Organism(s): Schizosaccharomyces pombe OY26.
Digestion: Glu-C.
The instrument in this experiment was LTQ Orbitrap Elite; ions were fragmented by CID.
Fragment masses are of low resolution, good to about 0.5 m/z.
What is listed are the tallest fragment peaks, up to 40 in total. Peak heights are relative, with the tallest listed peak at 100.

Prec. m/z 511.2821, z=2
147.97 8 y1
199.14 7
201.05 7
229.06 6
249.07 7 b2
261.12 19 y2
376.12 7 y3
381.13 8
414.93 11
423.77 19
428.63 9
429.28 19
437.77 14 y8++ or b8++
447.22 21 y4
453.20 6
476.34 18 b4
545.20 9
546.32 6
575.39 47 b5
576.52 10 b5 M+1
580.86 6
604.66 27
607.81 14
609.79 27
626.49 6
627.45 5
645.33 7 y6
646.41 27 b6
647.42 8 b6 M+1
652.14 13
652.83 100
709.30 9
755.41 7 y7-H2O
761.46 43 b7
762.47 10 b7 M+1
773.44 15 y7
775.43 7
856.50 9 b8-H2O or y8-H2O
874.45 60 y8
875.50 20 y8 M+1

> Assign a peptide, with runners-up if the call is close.
FTKVVADLE (prob. 0.98)

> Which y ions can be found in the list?
y1, y2, y3, y4, y6, y7 and y8.

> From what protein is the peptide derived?
Sporulation-specific protein 15 (spo15, Q10411), residues 1318 to 1326.